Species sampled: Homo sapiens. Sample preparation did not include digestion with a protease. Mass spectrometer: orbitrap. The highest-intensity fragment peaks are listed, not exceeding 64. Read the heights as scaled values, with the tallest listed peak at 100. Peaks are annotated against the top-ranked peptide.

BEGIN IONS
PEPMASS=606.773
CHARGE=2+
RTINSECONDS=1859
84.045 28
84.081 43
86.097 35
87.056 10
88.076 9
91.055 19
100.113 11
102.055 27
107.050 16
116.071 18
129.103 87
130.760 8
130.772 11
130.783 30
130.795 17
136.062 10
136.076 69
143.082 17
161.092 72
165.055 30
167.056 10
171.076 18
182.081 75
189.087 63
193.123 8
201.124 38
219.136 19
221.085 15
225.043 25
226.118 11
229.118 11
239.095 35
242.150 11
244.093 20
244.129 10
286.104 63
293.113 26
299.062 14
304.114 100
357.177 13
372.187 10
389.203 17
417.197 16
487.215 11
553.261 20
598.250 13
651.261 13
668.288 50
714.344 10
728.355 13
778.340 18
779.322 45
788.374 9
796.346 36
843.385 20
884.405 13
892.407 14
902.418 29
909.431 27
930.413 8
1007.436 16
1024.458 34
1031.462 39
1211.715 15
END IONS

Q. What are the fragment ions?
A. 182.081: y1, 553.261: y4, 668.288: y5, 796.346: y6, 909.431: y7, 1024.458: y8, 189.087: b2, 304.114: b3, 417.197: b4, 788.374: b7, 902.418: b8, 1031.462: b9, 293.113: y2-H2O, 651.261: y5-NH3, 778.340: y6-H2O, 779.322: y6-NH3, 892.407: y7-NH3, 1007.436: y8-NH3, 171.076: b2-H2O, 286.104: b3-H2O, 884.405: b8-H2O, 161.092: a2, 389.203: a4, 201.124: int(DL-CO), 229.118: int(DL), 242.150: int(LQ), 244.093: int(QD), 244.129: int(DK), 357.177: int(DLQ), 372.187: int(QDK), 487.215: int(DKNE), 84.045: E-H2O immonium, 84.081: K-NH3 immonium, 86.097: L/I immonium, 87.056: N immonium, 102.055: E immonium, 136.076: Y immonium

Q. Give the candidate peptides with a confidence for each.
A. TSDLQDKNEY
Certainty: 99%
Alternative assignments: n/a

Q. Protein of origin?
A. Nucleoporin Nup37 (NUP37, Q8NFH4), residues 108 to 117.

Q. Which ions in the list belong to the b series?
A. b2, b3, b4, b7, b8 and b9.

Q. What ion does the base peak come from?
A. m/z 304.114 is b3: the first 3 residues (TSD), charge 1+.

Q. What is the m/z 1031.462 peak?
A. m/z: 1031.462 | Ion: b9 | Description: the first 9 residues (TSDLQDKNE), charge 1+